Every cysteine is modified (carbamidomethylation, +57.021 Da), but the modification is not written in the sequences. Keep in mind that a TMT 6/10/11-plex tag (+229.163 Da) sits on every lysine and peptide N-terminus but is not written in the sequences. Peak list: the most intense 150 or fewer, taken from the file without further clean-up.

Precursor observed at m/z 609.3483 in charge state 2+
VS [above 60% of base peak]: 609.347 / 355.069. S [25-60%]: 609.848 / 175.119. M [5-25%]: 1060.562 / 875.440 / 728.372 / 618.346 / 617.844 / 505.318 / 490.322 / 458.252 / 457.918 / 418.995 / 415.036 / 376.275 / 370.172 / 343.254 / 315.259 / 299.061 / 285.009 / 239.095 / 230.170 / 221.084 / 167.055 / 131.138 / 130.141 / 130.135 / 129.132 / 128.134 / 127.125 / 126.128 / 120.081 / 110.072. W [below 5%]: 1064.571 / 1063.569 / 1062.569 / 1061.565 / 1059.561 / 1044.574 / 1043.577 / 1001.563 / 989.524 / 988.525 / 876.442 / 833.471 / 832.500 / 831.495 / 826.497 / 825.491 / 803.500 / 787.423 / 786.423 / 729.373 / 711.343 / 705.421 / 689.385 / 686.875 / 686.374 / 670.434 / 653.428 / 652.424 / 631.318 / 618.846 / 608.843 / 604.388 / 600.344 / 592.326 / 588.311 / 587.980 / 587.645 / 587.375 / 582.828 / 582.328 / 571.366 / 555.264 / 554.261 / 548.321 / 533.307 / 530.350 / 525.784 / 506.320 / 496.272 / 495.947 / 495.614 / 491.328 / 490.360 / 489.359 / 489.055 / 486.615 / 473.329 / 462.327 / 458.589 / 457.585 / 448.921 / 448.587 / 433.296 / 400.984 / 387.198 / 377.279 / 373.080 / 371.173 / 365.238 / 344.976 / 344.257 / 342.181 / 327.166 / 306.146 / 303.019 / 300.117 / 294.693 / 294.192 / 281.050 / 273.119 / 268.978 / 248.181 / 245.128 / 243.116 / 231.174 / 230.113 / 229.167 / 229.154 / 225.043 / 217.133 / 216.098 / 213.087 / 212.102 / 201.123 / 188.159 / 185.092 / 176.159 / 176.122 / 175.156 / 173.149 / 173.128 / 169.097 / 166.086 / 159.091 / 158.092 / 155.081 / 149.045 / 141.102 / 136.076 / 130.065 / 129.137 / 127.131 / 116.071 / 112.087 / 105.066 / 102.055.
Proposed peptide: IFPPFPDR
Match probability: 0.95
Mods: only the fixed ones
Elemental formula: C57[13C]4H89N12[15N]O13
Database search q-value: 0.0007
Annotation: precursor++ = 609.35; precursor++ iso1 = 609.85; y1 = 175.12; intact tag = 230.17; b1 = 343.25; b2 = 490.32; reporter ion = 129.13; reporter ion = 130.14; reporter ion = 131.14; reporter ion = 126.13; reporter ion = 130.14; y6 = 728.37; reporter ion = 127.13; reporter ion = 128.13; a1 = 315.26; y7 = 875.44; y3-NH3 = 370.17; imm. F = 120.08; b5 = 831.50; y7 iso1 = 876.44; b7 = 1043.58; int PPFPD = 554.26; y6 iso1 = 729.37; b2 iso1 = 491.33; a2 = 462.33; y3 = 387.20; a5 = 803.50; b5 iso1 = 832.50; y5 = 631.32; y2-NH3 = 273.12; b1 iso1 = 344.26; y1-NH3 = 158.09; b3 = 587.38; y6-NH3 = 711.34; imm. R-NH3 = 112.09; b7 iso1 = 1044.57; intact tag iso1 = 231.17; int FPP = 342.18; y3-NH3 iso1 = 371.17; y1 iso1 = 176.12; reporter ion = 127.13; precursor-H2O++ = 600.34; reporter ion = 129.14; int PPFPD iso1 = 555.26

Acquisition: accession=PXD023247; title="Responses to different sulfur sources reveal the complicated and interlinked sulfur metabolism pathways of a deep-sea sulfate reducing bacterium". The sample under study is from Oceanidesulfovibrio marinus. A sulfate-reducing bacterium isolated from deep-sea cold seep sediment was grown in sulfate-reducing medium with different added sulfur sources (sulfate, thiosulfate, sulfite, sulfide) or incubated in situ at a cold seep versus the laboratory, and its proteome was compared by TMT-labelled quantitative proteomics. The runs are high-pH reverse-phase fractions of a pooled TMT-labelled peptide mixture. Sample conditions: run type: fraction series; strain: CS1; material: cells. Digestion protease: trypsin. Mass spectrometer Q Exactive Plus, fragmentation HCD.